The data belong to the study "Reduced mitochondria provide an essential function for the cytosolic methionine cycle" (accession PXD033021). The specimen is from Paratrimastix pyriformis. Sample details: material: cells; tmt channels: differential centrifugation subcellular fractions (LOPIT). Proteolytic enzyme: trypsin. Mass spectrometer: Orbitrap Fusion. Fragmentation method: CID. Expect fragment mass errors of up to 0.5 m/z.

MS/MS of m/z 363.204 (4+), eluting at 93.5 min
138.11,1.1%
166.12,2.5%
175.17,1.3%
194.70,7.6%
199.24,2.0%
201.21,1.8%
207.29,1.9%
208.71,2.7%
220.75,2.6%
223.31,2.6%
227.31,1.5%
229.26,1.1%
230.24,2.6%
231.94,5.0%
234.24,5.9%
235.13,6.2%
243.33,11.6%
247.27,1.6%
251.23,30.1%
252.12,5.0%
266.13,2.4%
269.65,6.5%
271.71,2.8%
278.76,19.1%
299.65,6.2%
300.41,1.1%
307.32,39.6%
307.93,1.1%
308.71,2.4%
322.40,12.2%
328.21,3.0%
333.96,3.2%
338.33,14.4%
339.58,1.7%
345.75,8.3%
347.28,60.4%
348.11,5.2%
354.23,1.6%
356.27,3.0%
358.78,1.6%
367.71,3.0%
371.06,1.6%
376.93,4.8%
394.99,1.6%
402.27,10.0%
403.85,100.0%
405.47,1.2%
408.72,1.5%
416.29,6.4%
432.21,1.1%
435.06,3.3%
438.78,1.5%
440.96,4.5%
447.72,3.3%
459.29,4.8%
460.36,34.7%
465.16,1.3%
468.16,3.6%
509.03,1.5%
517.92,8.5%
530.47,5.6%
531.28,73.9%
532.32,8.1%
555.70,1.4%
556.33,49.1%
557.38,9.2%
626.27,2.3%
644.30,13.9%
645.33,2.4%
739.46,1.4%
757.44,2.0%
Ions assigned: 322.40 [y2] | 459.29 [y3] | 556.33 [y4] | 278.76 [y4(2+)] | 347.28 [y5(2+)] | 403.85 [y6(2+)] | 460.36 [y7(2+)] | 307.32 [y7(3+)] | 517.92 [y8(2+)] | 345.75 [y8(3+)] | 416.29 [b1] | 531.28 [b2] | 644.30 [b3] | 338.33 [y5-18(2+)] | 532.32 [b2 iso1] | 557.38 [y4 iso1] | 645.33 [b3 iso1]
Match: [TMT6plex]-WDLLHPHFR
Probability: 0.99
Share of listed intensity explained: 70%
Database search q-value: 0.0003
Species: Paratrimastix pyriformis